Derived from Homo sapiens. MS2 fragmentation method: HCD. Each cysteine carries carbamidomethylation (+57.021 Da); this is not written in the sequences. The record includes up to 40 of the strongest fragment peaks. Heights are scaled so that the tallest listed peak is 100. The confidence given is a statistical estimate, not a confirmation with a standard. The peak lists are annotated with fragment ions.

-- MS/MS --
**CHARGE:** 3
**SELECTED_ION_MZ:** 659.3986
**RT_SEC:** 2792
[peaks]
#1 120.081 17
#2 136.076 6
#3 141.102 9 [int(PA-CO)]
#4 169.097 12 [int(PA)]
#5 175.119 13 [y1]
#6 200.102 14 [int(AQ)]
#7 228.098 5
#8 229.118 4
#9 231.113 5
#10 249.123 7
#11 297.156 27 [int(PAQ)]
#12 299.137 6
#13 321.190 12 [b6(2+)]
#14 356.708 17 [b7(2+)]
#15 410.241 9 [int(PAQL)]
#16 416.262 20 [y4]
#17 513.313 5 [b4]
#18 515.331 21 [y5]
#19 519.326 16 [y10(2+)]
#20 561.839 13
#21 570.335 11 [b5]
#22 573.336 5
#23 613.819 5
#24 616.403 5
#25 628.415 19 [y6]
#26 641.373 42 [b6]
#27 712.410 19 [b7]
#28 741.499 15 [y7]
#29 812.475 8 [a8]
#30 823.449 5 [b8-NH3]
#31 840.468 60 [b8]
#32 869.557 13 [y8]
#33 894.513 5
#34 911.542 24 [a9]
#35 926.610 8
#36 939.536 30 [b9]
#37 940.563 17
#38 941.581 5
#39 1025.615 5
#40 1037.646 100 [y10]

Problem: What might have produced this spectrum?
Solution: (carb)-RLTVGAAQVPAQLLVGALR (high)

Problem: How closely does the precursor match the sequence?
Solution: Using the theoretical m/z of 659.3970, one obtains an error of +2.5 ppm.

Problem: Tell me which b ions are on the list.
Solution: b4, b5, b6, b7, b8 and b9.

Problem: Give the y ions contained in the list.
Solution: y1, y4, y5, y6, y7, y8 and y10.